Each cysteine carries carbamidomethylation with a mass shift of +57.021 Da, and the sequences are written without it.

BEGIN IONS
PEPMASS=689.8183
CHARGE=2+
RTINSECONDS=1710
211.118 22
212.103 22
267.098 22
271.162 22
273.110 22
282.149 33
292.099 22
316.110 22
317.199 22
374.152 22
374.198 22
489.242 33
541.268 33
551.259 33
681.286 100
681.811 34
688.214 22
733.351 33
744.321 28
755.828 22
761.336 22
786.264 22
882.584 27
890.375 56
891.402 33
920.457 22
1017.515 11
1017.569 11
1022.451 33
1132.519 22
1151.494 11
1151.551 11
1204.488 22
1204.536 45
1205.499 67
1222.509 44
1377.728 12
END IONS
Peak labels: {"489.242": "y4", "1022.451": "y8", "1151.494": "y9", "1222.509": "y10", "761.336": "b6", "890.375": "b7", "1204.488": "b10", "1205.499": "y10-NH3", "211.118": "b2-NH3", "744.321": "b6-NH3", "681.286": "parent-NH3++"}
Likeliest peptide: RAECMLEQADR [highly likely]
Modifications: only the fixed ones | Monoisotopic mass: 1377.6129 Da | Matched intensity: 41% | Cleavages seen: 6 of 10 | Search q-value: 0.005 | Neutral mass: 1377.622 Da | Residues the ladder does not order: C4-L6, Q8-D10

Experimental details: Taxon: Oncorhynchus mykiss. Conditions of this sample: material: posterior intestinal mucosa; treatment: mock exposure (sterile tryptic soya broth); time: 3 days post exposure; extract: FASP tryptic digest. Digestion: trypsin. The instrument used was TripleTOF 5600.